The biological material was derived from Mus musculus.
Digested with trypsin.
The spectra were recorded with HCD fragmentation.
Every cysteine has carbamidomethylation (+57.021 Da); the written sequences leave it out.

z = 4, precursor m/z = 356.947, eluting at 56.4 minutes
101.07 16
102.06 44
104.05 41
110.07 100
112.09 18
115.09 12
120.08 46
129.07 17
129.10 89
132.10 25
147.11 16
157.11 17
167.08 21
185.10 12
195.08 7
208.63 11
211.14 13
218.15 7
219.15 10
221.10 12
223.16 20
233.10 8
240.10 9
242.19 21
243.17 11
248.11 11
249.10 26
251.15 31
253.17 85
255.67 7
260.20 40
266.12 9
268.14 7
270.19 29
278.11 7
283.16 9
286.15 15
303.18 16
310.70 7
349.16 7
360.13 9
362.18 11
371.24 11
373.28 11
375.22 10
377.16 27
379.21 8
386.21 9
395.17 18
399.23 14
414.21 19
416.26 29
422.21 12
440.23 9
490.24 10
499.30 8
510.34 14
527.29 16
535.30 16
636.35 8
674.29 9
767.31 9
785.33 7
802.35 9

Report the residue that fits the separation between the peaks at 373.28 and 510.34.
That is a gap of 137.06, so it matches histidine (H) (residue mass 137.06).

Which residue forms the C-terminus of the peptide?
Leucine or isoleucine (L/I).

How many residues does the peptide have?
11 amino acid residues.

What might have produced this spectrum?
LREQMEQHLKL [very strong]

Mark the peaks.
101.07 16 imm Q
102.06 44 imm E
104.05 41 imm M
110.07 100 imm H
112.09 18 imm R-17
115.09 12 none
120.08 46 none
129.07 17 none
129.10 89 none
132.10 25 y(1)
147.11 16 none
157.11 17 none
167.08 21 none
185.10 12 none
195.08 7 none
208.63 11 none
211.14 13 none
218.15 7 none
219.15 10 none
221.10 12 none
223.16 20 none
233.10 8 none
240.10 9 none
242.19 21 y(2)-18
243.17 11 y(2)-17
248.11 11 none
249.10 26 none
251.15 31 none
253.17 85 b(2)-17
255.67 7 y(4)^2+
260.20 40 y(2)
266.12 9 none
268.14 7 none
270.19 29 b(2)
278.11 7 none
283.16 9 none
286.15 15 none
303.18 16 none
310.70 7 none
349.16 7 none
360.13 9 none
362.18 11 none
371.24 11 a(3)
373.28 11 y(3)
375.22 10 y(6)-18^2+
377.16 27 internal EQH-18
379.21 8 internal QHL
386.21 9 none
395.17 18 internal EQH
399.23 14 b(3)
414.21 19 internal REQ
416.26 29 none
422.21 12 none
440.23 9 none
490.24 10 none
499.30 8 a(4)
510.34 14 y(4)
527.29 16 b(4)
535.30 16 none
636.35 8 none
674.29 9 none
767.31 9 none
785.33 7 none
802.35 9 none